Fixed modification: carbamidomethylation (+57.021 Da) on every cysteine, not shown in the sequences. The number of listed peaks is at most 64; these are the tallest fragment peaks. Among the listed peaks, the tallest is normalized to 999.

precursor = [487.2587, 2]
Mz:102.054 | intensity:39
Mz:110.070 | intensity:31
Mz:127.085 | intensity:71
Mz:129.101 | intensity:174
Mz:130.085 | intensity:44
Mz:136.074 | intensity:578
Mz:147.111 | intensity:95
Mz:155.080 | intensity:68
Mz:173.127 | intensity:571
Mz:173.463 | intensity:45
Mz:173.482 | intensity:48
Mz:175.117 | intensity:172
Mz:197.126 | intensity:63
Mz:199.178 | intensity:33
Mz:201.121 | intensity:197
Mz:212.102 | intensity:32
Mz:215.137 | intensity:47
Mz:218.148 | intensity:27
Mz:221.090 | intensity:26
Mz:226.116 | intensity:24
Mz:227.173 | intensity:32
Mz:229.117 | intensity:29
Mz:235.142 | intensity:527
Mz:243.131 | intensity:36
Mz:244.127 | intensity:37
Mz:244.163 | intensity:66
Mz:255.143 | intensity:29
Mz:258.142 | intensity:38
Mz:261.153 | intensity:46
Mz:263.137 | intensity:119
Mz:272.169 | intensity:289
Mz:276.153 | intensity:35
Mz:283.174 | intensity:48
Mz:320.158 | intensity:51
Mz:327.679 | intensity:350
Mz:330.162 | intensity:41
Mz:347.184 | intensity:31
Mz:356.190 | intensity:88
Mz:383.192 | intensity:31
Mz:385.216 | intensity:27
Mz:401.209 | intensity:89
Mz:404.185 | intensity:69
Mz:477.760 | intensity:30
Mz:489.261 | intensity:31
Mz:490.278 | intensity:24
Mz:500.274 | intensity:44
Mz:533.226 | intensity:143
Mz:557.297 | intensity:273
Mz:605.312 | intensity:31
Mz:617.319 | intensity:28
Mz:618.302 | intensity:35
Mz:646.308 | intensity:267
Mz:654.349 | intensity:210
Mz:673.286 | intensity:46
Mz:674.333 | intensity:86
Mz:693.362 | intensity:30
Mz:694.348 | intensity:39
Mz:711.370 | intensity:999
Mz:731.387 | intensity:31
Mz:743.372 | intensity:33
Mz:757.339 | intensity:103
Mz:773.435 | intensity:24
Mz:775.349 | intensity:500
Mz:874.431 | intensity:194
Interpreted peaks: 175.117 -> y1 +R; 272.169 -> y2 +P; 401.209 -> y3 +E; 500.274 -> y4 +V; 557.297 -> y5 +G; 654.349 -> y6 +P; 327.679 -> y6++; 711.370 -> y7 +G; 356.190 -> y7++; 874.431 -> y8 +Y; 263.137 -> b2 +VY; 320.158 -> b3 +G; 255.143 -> y2-NH3; 693.362 -> y7-H2O; 694.348 -> y7-NH3; 347.184 -> y7-H2O++; 235.142 -> a2; 127.085 -> int. GP-CO; 155.080 -> int. GP; 201.121 -> int. VE-CO; 212.102 -> int. GPG; 221.090 -> int. YG; 229.117 -> int. VE; 383.192 -> int. PGVE; 102.054 -> imm(E); 136.074 -> imm(Y)
Possible peptides:
1. VYGPGVEPR: firm
Calculated monoisotopic mass: 972.5029 Da
Mass error: -0.0 ppm
Share of listed intensity explained: 60%
Bond coverage: 8 of 8
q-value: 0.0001
Measured neutral mass: 972.503 Da
Order not shown by the fragments: none

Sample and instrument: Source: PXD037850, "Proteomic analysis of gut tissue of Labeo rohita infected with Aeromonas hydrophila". Derived from Labeo rohita. The sample: material: intestine tissue; treatment: vehicle (PBS injection); time: 48 hours post infection. Cleavage enzyme: trypsin. Run on Orbitrap Fusion, fragmented with HCD.